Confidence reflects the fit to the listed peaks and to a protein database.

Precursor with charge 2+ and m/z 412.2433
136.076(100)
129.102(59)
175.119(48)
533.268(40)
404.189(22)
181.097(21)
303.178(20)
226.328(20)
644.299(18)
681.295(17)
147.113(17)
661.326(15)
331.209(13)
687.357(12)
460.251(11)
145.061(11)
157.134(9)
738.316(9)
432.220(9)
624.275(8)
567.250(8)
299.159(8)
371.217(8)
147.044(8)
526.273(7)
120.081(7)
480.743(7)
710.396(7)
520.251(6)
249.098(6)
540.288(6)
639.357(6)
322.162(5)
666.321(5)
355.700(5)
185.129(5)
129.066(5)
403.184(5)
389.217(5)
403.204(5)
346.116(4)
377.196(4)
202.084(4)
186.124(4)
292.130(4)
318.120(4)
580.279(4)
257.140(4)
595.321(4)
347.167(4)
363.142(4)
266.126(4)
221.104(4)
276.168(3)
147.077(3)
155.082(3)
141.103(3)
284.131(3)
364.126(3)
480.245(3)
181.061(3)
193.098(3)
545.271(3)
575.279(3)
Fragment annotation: 147.113 is y1 +K; 389.217 is y3 +NQ; 526.273 is y4 +H; 639.357 is y5 +L; 710.396 is y6 +A; 355.700 is y6 2+; 185.129 is b2 +IA; 129.102 is y1-H2O; 157.134 is a2
Peptide: IALHNQK (confidence 0.90)
Modified residues: none | Precursor mass error: +1.0 ppm | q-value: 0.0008 | Stretches of unproven order: N5-Q6

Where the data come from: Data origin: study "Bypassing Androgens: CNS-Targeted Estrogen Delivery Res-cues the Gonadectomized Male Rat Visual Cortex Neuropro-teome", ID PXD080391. Sample from Rattus norvegicus. Protease used: trypsin. Recorded on Orbitrap Exploris 480.